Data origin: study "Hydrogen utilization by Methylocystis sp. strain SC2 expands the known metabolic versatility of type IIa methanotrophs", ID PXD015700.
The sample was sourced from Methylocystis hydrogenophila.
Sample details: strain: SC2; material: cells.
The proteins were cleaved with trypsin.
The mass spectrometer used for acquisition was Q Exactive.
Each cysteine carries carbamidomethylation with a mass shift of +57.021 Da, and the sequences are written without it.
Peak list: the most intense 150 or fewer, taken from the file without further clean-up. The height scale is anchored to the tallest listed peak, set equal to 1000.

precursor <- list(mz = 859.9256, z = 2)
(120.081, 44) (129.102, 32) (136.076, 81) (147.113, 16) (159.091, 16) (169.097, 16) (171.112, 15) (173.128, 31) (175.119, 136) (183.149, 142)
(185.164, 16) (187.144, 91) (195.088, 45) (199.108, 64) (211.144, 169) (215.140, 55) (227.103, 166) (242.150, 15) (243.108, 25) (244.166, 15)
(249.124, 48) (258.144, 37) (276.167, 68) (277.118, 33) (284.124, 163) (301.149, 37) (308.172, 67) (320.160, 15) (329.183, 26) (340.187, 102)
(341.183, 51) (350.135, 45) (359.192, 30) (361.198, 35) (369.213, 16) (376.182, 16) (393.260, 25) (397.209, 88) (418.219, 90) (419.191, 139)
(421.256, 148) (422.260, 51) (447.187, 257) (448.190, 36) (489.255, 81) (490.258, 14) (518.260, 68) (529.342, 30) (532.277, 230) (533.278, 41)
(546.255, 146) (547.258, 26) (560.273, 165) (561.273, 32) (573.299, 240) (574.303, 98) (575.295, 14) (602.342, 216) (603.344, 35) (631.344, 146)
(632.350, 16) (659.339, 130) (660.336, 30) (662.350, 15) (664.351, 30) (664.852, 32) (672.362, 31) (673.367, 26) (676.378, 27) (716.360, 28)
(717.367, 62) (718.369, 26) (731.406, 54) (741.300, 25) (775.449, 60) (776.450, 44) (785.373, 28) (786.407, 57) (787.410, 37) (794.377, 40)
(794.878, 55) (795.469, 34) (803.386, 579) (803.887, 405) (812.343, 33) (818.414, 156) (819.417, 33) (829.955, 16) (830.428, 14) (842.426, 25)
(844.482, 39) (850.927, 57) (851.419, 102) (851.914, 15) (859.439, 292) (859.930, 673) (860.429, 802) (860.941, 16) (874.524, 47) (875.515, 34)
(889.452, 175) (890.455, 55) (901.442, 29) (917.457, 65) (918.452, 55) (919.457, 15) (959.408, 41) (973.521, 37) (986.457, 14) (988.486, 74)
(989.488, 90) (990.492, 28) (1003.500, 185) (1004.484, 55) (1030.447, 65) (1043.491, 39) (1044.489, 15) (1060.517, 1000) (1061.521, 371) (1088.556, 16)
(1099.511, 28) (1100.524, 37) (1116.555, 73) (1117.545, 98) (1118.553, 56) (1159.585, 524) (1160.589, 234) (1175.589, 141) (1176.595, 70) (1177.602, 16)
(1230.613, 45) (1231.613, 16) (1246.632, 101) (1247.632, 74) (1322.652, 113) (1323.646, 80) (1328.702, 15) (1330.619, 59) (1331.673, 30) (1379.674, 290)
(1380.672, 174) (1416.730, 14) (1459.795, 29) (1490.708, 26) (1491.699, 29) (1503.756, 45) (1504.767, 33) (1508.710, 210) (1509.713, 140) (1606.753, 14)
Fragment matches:
* 175.119 = y_1
* 361.198 = y_2
* 418.219 = y_3
* 489.255 = y_4
* 602.342 = y_5
* 717.367 = y_6
* 818.414 = y_7
* 889.452 = y_8
* 1003.500 = y_9
* 1060.517 = y_10
* 1159.585 = y_11
* 1322.652 = y_12
* 1379.674 = y_13
* 1508.710 = y_14
* 803.386 = y_15^2
* 211.144 = b_2
* 340.187 = b_3
* 397.209 = b_4
* 560.273 = b_5
* 659.339 = b_6
* 716.360 = b_7
* 901.442 = b_9
* 1043.491 = y_10-17
* 1490.708 = y_14-18
* 794.377 = y_15-18^2
* 794.878 = y_15-17^2
* 1099.511 = b_11-18
* 183.149 = a_2
* 369.213 = a_4
* 532.277 = a_5
* 631.344 = a_6
* 850.927 = precursor-18^2
* 851.419 = precursor-17^2
* 859.930 = precursor^2
* 199.108 = int(PE-28)
* 227.103 = int(PE)
* 242.150 = int(LAG)
* 243.108 = int(GNA)
* 284.124 = int(PEG)
* 320.160 = int(GYV)
* 350.135 = int(EGY)
* 447.187 = int(PEGY)
* 546.255 = int(PEGYV)
* 136.076 = immonium Y
* 159.091 = immonium W
* 448.190 = int(PEGY) iso1
* 490.258 = y_4 iso1
* 533.278 = a_5 iso1
* 547.258 = int(PEGYV) iso1
* 561.273 = b_5 iso1
* 603.344 = y_5 iso1
* 632.350 = a_6 iso1
* 718.369 = y_6 iso1
* 803.887 = y_15^2 iso1
* 819.417 = y_7 iso1
* 851.914 = precursor-17^2 iso1
* 860.429 = precursor^2 iso1
* 890.455 = y_8 iso1
* 1044.489 = y_10-17 iso1
* 1061.521 = y_10 iso1
* 1100.524 = b_11-18 iso1
* 1160.589 = y_11 iso1
* 1323.646 = y_12 iso1
* 1380.672 = y_13 iso1
* 1491.699 = y_14-18 iso1
* 1509.713 = y_14 iso1
Interpretation: LPEGYVGNATDLAGWR, confident
PTMs: none
Matched intensity: 70%
Source protein: Coproporphyrinogen-III oxidase (hemN, A0A3G8M4F4)
Residues whose order the peaks leave open: none
Further peaks fit a co-eluting peptide: EFLGSGVAFAYSDDGGK (2+), giving y_1 147.113, b_2 277.118, y_4 376.182, y_7 741.300, y_8 812.343, y_9 959.408, y_10 1030.447